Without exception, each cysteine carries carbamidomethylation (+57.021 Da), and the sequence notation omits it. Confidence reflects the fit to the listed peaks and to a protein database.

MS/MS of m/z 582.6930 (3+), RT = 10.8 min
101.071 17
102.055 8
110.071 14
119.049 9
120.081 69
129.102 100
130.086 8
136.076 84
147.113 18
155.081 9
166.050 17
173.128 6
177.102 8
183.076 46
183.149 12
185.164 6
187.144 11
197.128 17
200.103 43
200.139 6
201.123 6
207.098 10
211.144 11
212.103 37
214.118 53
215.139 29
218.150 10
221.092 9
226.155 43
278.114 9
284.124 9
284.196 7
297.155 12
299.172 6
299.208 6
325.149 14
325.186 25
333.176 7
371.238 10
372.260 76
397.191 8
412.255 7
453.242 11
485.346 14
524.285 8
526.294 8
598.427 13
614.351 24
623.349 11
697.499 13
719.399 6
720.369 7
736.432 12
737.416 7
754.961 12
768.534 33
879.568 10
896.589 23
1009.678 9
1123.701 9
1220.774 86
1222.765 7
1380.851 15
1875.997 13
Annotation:
| m/z | ion |
|---|---|
| 147.113 | y1 |
| 372.260 | y3 |
| 485.346 | y4 |
| 598.427 | y5 |
| 697.499 | y6 |
| 768.534 | y7 |
| 896.589 | y8 |
| 1009.678 | y9 |
| 1123.701 | y10 |
| 1220.774 | y11 |
| 200.103 | b2 |
| 526.294 | b6 |
| 623.349 | b7 |
| 129.102 | y1-H2O |
| 130.086 | y1-NH3 |
| 879.568 | y8-NH3 |
| 183.076 | b2-NH3 |
| 720.369 | b8-NH3 |
| 214.118 | int GGV |
| 284.196 | int AVL |
| 299.172 | int QAV |
| 325.186 | int LPN |
| 412.255 | int IQAV |
| 453.242 | int PNIQ |
| 524.285 | int PNIQA |
| 101.071 | imm. Q |
Call: AQGGVLPNIQAVLLPKK, 99%
Formula: C80H140N22O21 | Cleavages seen: 11 of 16 | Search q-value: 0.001 | Residues whose order the peaks leave open: A1-Q2, G3-L6, P15-K16

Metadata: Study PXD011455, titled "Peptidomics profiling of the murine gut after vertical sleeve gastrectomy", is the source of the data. Sample from Mus musculus. Sample conditions: extract: 80% acetonitrile supernatant, HLB solid phase extraction, reduced and alkylated peptides. These are peptides measured without any protease digest. Instrument used: Q Exactive.